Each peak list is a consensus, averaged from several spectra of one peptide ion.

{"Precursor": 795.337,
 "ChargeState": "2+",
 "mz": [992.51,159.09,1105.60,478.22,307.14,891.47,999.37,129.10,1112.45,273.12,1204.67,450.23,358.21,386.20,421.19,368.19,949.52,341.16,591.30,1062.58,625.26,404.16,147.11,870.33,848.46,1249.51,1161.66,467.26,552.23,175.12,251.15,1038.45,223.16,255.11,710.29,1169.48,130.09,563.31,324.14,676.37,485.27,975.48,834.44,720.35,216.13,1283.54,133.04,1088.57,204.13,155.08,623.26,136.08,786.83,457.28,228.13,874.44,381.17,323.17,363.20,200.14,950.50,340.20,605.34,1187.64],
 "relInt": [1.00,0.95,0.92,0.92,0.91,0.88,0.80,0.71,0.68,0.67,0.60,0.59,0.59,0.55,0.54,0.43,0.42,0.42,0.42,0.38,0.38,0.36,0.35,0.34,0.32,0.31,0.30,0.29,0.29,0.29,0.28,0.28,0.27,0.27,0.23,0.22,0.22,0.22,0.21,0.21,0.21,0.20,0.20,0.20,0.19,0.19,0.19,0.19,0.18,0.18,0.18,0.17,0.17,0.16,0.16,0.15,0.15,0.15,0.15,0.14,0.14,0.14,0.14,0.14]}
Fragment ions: 159.09 = Imm-W | 478.22 = b(4) | 307.14 = y(2) | 999.37 = y(8) | 129.10 = y(1)-18 | 1112.45 = y(9) | 450.23 = a(4) | 421.19 = y(3) | 341.16 = b(3) | 591.30 = b(5) | 625.26 = y(10)(2+) | 404.16 = y(3)-17 | 147.11 = y(1) | 870.33 = y(7) | 1249.51 = y(10) | 552.23 = y(4) | 251.15 = internal-HI | 1038.45 = b(9) | 223.16 = internal-HI-28 | 710.29 = y(6) | 1169.48 = b(10) | 130.09 = y(1)-17 | 563.31 = a(5) | 324.14 = internal-WH | 720.35 = b(6) | 1283.54 = b(11) | 133.04 = Imm-C(cam) | 155.08 = b(2) | 623.26 = y(5) | 786.83 = p-17(2+) | 381.17 = internal-GWH
Best match: PGWHIEC[+57.0215]SAMNC[+57.0215]K
Confidence in the match: 99%
PTMs: carbamidomethylation on C7 and carbamidomethylation on C12
Matched intensity: 53%
Taxon: Escherichia coli
Order not shown by the fragments: P1-G2

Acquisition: Organism: Escherichia coli. Fragmentation by HCD.